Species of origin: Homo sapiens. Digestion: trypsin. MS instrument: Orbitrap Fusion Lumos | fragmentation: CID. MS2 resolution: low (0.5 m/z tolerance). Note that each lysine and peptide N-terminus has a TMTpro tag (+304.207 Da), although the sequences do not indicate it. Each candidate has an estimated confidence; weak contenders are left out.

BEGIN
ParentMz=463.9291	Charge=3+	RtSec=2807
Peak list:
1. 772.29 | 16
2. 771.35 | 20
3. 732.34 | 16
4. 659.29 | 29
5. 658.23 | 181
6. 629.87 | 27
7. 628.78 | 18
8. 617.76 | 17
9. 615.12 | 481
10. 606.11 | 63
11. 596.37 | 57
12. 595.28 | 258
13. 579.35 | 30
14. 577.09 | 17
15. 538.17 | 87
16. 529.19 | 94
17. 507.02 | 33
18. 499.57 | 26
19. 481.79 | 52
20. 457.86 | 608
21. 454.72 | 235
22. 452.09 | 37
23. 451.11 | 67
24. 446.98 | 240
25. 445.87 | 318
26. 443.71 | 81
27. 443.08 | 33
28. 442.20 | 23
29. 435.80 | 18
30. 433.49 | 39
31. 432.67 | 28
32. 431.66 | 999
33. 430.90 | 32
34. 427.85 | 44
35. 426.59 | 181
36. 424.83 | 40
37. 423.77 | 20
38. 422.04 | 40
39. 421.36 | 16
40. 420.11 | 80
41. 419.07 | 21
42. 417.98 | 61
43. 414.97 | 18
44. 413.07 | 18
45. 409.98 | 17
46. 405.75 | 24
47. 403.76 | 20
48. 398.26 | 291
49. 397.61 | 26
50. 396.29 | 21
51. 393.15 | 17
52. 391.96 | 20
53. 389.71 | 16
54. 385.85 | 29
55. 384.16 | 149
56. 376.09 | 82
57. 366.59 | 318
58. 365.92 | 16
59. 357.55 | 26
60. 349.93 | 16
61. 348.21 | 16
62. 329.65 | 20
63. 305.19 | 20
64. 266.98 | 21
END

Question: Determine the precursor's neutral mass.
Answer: 1388.765 Da, calculated as (m/z − 1.00728) × 3.

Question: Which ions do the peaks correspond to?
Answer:
y(2): 538.17
y(3): 595.28
y(4): 732.34
y(4)^2: 366.59
y(5)^2: 431.66
b(2): 529.19
b(3): 658.23
b(4)^2: 398.26
b(5)^2: 426.59
precursor-H2O^3: 457.86
y(3) isotope: 596.37
b(3) isotope: 659.29

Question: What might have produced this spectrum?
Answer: SHEHGSK
Probability correct: 99%

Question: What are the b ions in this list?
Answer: b2, b3, b4 and b5.

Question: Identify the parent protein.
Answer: E3 ubiquitin-protein ligase MSL2 (MSL2, Q9HCI7), residues 411 to 417.

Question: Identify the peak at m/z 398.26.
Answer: m/z 398.26 = b(4)^2; the first 4 residues (SHEH), charge 2+.